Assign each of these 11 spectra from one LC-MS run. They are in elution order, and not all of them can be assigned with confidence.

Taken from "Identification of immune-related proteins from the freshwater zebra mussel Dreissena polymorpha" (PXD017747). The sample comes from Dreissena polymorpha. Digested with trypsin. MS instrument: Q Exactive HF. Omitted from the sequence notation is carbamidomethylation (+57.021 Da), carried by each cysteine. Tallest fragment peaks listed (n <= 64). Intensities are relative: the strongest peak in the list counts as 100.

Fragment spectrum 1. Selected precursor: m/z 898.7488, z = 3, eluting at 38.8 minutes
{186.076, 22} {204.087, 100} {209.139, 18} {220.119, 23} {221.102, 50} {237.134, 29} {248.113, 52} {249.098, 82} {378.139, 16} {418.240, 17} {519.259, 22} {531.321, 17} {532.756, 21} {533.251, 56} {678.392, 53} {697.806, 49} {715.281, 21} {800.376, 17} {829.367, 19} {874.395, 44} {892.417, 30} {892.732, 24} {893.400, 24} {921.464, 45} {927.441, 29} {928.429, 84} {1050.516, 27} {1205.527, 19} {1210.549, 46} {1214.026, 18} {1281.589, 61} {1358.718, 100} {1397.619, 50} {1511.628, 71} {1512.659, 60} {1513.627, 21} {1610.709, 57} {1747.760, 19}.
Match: QHENSHLVHVDDACENEFLKDR as its M+2 isotope
Confidence in the match: 90%
Other possibilities: none found
Fragment ions: 418.240 (y3); 531.321 (y4); 678.392 (y5); 921.464 (y7); 1050.516 (y8); 1210.549 (y9); 1281.589 (y10); 1511.628 (y12); 1610.709 (y13); 1747.760 (y14); 874.395 (y14²⁺); 1205.527 (y20-NH3²⁺); 248.113 (b2-H2O); 249.098 (b2-NH3); 378.139 (b3-NH3); 715.281 (b6-H2O); 829.367 (b7-NH3); 927.441 (b8-H2O); 928.429 (b8-NH3); 532.756 (b9-H2O²⁺); 533.251 (b9-NH3²⁺); 697.806 (b12-NH3²⁺); 209.139 (int(VH-CO)); 237.134 (int(VH))

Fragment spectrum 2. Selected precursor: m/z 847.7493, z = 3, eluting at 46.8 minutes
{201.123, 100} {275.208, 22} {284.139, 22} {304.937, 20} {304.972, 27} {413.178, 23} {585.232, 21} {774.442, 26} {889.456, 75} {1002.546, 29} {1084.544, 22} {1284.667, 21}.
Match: TVGDPWEKNDNGPQIDEEQLKK as its M+1 isotope
Confidence in the match: 85%
Other possibilities: none found
Fragment ions: 275.208 (y2); 774.442 (y6); 889.456 (y7); 1002.546 (y8); 1284.667 (y11); 1084.544 (y18²⁺); 201.123 (b2); 284.139 (int(PW))

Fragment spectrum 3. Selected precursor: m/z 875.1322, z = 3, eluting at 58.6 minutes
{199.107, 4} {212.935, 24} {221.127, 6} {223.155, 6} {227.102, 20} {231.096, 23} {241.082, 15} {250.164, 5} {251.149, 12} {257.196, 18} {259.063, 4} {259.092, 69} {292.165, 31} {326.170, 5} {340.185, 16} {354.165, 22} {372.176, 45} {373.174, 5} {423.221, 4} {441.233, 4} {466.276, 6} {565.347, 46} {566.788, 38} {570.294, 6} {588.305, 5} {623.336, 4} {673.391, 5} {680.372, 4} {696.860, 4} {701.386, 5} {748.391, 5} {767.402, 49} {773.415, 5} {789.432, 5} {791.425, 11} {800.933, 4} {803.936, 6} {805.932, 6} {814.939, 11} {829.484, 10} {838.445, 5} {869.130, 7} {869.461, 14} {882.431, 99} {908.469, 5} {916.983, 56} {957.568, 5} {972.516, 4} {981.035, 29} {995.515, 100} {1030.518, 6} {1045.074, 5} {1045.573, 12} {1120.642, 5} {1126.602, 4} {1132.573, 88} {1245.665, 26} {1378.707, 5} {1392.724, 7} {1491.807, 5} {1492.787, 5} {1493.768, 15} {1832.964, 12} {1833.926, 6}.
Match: unassigned

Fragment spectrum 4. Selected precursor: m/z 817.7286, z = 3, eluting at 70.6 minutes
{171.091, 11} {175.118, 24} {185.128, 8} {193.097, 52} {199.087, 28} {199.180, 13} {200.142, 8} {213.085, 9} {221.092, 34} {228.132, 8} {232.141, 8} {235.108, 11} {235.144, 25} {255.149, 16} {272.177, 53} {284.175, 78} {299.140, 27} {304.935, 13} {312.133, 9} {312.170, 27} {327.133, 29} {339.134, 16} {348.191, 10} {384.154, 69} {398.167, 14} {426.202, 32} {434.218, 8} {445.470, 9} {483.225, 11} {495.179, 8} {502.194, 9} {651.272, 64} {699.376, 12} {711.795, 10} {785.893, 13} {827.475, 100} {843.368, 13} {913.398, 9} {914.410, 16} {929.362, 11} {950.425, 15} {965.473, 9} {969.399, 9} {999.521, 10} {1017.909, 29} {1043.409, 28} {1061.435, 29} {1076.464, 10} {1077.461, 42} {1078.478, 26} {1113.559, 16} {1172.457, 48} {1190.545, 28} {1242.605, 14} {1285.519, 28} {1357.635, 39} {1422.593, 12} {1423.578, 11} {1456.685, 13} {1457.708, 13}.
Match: GYYVYYAIVDENGDPIRGQEK as its M+2 isotope
Confidence in the match: 90%
Other possibilities: none found
Fragment ions: 827.475 (y7); 999.521 (y9); 1113.559 (y10); 1242.605 (y11); 1357.635 (y12); 1456.685 (y13); 221.092 (b2); 384.154 (b3); 483.225 (b4); 193.097 (a2); 348.191 (int(YAI)); 398.167 (int(YYA)); 426.202 (int(YYV))

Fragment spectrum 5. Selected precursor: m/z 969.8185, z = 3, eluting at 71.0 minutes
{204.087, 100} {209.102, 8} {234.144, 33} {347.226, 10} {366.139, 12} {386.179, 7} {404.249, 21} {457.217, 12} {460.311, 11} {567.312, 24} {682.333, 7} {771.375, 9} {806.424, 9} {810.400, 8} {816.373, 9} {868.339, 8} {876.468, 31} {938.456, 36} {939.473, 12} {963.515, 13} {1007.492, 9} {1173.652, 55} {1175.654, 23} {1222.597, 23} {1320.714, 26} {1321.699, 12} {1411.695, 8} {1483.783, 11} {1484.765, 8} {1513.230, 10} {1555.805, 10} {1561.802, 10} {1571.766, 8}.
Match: KVM[Oxidation]SPFVAMTNIENFNKGAQDYGLSK as its M+2 isotope
Confidence in the match: 80%
Other possibilities: none found
Fragment ions: 234.144 (y2); 347.226 (y3); 404.249 (y4); 567.312 (y5); 682.333 (y6); 810.400 (y7); 938.456 (y9); 876.468 (b8); 1007.492 (b9); 1222.597 (b11)

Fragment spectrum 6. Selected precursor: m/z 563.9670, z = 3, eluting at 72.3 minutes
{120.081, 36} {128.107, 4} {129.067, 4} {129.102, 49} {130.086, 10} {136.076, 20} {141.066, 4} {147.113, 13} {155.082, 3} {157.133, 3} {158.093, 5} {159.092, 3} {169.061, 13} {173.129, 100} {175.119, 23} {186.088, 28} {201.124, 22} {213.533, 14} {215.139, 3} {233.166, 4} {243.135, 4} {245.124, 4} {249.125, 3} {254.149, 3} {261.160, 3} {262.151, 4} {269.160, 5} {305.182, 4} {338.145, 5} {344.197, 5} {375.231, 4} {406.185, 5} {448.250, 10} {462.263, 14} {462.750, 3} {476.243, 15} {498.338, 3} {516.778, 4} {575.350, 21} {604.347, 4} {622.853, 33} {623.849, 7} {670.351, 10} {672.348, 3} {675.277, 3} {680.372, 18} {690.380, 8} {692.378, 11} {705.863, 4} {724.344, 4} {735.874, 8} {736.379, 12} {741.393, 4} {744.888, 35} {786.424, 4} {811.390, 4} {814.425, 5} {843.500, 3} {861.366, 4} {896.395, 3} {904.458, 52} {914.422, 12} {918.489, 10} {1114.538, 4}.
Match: SLEDGLREVDLSISR as its M+1 isotope
Confidence in the match: 99%
Other possibilities: none found
Fragment ions: 175.119 (y1); 262.151 (y2); 375.231 (y3); 462.263 (y4); 575.350 (y5); 690.380 (y6); 918.489 (y8); 622.853 (y11²⁺); 680.372 (y12²⁺); 744.888 (y13²⁺); 201.124 (b2); 1114.538 (b10); 158.093 (y1-NH3); 245.124 (y2-NH3); 735.874 (y13-H2O²⁺); 736.379 (y13-NH3²⁺); 705.863 (b13-NH3²⁺); 173.129 (a2); 215.139 (int(LE-CO)); 243.135 (int(LE))

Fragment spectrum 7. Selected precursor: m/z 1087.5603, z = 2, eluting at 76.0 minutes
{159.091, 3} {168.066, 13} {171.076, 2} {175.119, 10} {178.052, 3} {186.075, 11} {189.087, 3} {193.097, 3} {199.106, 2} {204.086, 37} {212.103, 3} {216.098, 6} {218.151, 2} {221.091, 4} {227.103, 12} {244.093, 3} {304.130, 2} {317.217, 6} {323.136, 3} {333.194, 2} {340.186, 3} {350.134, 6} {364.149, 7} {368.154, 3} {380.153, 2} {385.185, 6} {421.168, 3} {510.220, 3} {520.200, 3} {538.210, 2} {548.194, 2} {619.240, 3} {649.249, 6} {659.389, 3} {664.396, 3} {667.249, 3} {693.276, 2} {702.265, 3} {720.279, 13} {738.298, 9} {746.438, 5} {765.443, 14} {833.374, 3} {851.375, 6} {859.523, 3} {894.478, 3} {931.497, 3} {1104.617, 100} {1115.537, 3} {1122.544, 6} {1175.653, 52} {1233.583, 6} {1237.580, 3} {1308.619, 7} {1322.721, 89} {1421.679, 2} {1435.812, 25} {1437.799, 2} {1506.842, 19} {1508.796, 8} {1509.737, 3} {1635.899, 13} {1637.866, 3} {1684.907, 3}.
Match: TSEGYEAIFAPLETGPHVVR as its M+1 isotope
Confidence in the match: 90%
Other possibilities: none found
Fragment ions: 175.119 (y1); 664.396 (y6); 765.443 (y7); 894.478 (y8); 1104.617 (y10); 1175.653 (y11); 1322.721 (y12); 1435.812 (y13); 1506.842 (y14); 1635.899 (y15); 189.087 (b2); 538.210 (b5); 667.249 (b6); 738.298 (b7); 851.375 (b8); 1509.737 (b14); 171.076 (b2-H2O); 520.200 (b5-H2O); 649.249 (b6-H2O); 720.279 (b7-H2O); 833.374 (b8-H2O); 510.220 (a5); 193.097 (int(GY-CO)); 221.091 (int(GY)); 340.186 (int(PLE)); 350.134 (int(EGY)); 364.149 (int(YEA)); 421.168 (int(GYEA))

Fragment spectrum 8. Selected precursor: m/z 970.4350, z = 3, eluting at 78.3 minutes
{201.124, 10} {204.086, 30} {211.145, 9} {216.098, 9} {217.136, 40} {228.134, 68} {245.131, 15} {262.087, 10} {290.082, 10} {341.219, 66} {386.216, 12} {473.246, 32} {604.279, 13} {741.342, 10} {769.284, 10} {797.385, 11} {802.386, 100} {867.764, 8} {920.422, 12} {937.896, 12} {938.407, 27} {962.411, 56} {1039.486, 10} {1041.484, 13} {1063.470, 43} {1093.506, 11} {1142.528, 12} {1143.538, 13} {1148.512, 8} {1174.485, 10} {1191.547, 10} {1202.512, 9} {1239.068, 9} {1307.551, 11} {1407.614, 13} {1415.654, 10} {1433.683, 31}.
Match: INLLYGTICEYCTDQTCPTMSGGPR as its M+2 isotope
Confidence in the match: 90%
Other possibilities: none found
Fragment ions: 386.216 (y4); 473.246 (y5); 604.279 (y6); 802.386 (y8); 962.411 (y9); 1063.470 (y10); 1407.614 (y13); 228.134 (b2); 341.219 (b3); 1174.485 (y11-NH3); 262.087 (int(CT)); 290.082 (int(CE))

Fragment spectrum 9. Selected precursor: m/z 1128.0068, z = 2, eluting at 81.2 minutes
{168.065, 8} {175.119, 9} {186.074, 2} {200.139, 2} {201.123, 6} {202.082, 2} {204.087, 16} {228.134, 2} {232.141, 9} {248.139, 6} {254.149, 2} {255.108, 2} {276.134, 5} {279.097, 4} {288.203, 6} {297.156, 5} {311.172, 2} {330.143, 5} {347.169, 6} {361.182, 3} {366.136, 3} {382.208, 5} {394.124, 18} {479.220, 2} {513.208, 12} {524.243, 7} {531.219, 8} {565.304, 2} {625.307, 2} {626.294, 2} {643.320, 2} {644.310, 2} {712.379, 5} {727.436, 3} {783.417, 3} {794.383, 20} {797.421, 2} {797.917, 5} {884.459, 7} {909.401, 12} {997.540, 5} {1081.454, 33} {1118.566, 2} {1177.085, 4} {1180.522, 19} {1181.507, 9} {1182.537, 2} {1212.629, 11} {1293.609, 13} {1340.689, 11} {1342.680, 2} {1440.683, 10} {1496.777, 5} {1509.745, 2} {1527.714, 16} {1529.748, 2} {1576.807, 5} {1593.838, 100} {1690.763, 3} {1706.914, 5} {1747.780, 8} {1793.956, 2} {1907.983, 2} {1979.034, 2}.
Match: YDDIGYSFLVGDDGNVYEGR as its M+1 isotope
Confidence in the match: 99%
Other possibilities: none found
Fragment ions: 175.119 (y1); 232.141 (y2); 361.182 (y3); 524.243 (y4); 794.383 (y7); 909.401 (y8); 1081.454 (y10); 1180.522 (y11); 1293.609 (y12); 1440.683 (y13); 1527.714 (y14); 1690.763 (y15); 1747.780 (y16); 279.097 (b2); 394.124 (b3); 366.136 (a3)

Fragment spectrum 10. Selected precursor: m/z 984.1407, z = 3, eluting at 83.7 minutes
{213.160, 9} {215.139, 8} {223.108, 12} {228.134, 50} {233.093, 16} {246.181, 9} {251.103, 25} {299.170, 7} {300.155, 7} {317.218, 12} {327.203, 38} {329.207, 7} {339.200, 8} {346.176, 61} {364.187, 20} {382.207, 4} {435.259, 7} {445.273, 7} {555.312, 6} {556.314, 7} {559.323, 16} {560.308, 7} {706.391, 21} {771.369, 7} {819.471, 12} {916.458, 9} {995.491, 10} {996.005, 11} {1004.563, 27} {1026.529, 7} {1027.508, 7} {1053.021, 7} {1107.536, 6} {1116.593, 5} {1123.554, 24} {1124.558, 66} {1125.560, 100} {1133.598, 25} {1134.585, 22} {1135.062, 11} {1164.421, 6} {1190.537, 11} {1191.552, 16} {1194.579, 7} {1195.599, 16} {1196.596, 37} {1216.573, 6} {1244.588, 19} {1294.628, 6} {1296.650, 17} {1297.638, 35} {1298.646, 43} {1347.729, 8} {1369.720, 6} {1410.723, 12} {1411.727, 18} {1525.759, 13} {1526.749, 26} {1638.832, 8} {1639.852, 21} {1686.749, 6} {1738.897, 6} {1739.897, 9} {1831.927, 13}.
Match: YSLVGYYDGTPTTYTIEGQLFNQAVK plus a sodium ion in place of a proton (+21.982 Da), site not determined
Confidence in the match: 90%
Other possibilities: none found
Fragment ions: 246.181 (y2); 317.218 (y3); 445.273 (y4); 559.323 (y5); 706.391 (y6); 819.471 (y7); 1004.563 (y9); 1369.720 (y12); 1831.927 (y16); 916.458 (y16²⁺); 995.491 (y18²⁺); 1053.021 (y19²⁺); 1244.588 (y22²⁺); 251.103 (b2); 364.187 (b3); 1216.573 (b11); 1125.560 (y20-H2O²⁺); 233.093 (b2-H2O); 346.176 (b3-H2O); 223.108 (a2); 299.170 (int(GQL)); 300.155 (int(TPT))

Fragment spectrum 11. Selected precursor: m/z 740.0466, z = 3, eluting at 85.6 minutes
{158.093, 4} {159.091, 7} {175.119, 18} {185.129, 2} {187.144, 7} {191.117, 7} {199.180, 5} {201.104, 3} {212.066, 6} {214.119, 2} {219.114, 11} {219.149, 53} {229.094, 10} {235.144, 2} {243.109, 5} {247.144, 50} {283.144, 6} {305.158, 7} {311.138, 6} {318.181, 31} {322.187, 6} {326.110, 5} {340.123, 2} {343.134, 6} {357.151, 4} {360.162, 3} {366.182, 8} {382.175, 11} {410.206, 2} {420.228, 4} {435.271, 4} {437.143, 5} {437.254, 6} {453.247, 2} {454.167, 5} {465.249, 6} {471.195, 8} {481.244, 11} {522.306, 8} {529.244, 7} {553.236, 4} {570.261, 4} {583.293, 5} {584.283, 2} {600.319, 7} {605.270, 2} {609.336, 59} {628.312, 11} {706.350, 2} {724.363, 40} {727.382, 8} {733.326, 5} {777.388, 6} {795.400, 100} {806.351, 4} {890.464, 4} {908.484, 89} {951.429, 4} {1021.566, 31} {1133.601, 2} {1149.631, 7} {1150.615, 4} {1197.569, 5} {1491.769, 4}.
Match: VFAFYVNNNQLIADSSLFR
Confidence in the match: 75%
Other possibilities: none found
Fragment ions: 175.119 (y1); 322.187 (y2); 435.271 (y3); 522.306 (y4); 609.336 (y5); 724.363 (y6); 795.400 (y7); 908.484 (y8); 1021.566 (y9); 1149.631 (y10); 247.144 (b2); 318.181 (b3); 465.249 (b4); 628.312 (b5); 727.382 (b6); 1197.569 (b10); 158.093 (y1-NH3); 305.158 (y2-NH3); 706.350 (y6-H2O); 777.388 (y7-H2O); 219.149 (a2); 437.254 (a4); 600.319 (a5); 185.129 (int(IA)); 191.117 (int(FA-CO)); 214.119 (int(VN)); 219.114 (int(FA)); 229.094 (int(NN)); 243.109 (int(NQ)); 283.144 (int(FY-CO)); 311.138 (int(FY)); 343.134 (int(NNN)); 357.151 (int(NNQ)); 366.182 (int(FAF)); 382.175 (int(AFY)); 410.206 (int(FYV)); 471.195 (int(NNNQ)); 481.244 (int(AFYV)); 529.244 (int(FAFY))